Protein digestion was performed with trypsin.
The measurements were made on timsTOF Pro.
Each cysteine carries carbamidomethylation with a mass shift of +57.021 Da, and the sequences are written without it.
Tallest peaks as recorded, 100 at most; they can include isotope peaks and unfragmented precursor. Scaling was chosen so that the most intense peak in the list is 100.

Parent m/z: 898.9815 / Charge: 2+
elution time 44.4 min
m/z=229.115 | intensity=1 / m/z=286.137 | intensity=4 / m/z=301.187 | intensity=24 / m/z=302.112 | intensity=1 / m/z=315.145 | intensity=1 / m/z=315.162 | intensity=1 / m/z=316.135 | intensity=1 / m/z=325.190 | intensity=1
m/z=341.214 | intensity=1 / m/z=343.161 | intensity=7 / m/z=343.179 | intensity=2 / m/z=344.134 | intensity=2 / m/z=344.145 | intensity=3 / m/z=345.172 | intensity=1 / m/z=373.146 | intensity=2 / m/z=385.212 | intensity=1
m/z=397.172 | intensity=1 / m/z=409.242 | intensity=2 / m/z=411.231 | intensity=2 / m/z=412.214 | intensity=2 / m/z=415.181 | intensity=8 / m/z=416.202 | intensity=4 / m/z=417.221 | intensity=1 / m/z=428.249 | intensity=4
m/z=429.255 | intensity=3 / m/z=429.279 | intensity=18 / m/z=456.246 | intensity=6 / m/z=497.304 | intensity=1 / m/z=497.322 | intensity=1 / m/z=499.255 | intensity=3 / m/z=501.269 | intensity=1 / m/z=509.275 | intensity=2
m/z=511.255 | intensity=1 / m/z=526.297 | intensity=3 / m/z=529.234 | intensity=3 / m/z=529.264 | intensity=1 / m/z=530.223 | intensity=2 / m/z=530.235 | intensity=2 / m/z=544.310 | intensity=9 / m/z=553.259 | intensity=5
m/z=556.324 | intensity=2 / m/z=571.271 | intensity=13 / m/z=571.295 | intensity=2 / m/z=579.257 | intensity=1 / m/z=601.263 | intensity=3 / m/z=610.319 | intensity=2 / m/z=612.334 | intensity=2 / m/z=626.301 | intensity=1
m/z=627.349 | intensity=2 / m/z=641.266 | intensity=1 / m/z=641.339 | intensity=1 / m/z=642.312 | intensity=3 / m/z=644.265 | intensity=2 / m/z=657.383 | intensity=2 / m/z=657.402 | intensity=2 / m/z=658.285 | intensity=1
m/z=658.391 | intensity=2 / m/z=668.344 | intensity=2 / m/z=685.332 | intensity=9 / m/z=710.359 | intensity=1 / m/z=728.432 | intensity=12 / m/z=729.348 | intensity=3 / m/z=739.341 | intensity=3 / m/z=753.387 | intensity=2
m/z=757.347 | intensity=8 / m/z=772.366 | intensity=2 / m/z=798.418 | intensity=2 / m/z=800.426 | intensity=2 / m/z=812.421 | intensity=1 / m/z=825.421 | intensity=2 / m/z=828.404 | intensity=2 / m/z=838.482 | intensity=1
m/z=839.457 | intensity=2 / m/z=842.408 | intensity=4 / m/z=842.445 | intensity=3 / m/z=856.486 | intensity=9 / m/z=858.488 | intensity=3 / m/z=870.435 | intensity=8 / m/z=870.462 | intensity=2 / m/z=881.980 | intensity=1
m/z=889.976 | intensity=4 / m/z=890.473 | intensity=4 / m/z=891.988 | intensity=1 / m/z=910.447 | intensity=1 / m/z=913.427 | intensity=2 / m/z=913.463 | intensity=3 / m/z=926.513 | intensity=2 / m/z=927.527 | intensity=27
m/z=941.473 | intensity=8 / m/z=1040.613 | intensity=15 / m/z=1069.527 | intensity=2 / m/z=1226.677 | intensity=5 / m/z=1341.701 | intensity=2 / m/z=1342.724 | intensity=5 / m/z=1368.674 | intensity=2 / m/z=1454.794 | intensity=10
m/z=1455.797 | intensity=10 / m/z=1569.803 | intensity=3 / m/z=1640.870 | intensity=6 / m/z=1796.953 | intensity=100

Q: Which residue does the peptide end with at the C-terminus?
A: Lysine [K].

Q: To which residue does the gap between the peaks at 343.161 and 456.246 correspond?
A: For a gap of 113.085, the match is leucine or isoleucine (L/I), with residue mass 113.084.

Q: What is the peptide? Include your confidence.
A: GVADLDWLAQALDKPGK
Estimated confidence: very strong

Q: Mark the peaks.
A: 286.14 int VAD, 301.19 y3+, 302.11 int DW, 343.16 b4+, 344.15 int DLD, 415.18 int ADLD, 428.25 a5+, 429.28 y4+, 456.25 b5+, 526.30 y5-H2O+, 530.22 int DLDW, 544.31 y5+, 553.26 b6-H2O+, 571.27 b6+, 657.40 y6+, 728.43 y7+, 739.34 b7-H2O+, 757.35 b7+, 812.42 y15-NH3++, 838.48 y8-H2O+, 839.46 y8-NH3+, 856.49 y8+, 870.44 b8+, 870.46 y16++, 889.98 prec-H2O++, 890.47 prec-H2O++ M+1, 927.53 y9+, 941.47 b9+, 1040.61 y10+, 1069.53 b10+, 1226.68 y11+, 1341.70 y12+, 1368.67 b13+, 1454.79 y13+, 1455.80 y13+ M+1, 1569.80 y14+, 1640.87 y15+, 1796.95 prec+

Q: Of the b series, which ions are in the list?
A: b4, b5, b6, b7, b8, b9, b10 and b13.

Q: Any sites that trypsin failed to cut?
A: No, none.

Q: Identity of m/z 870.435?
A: m/z 870.435 is labelled b8+, which refers to the first 8 residues (GVADLDWL), charge 1+.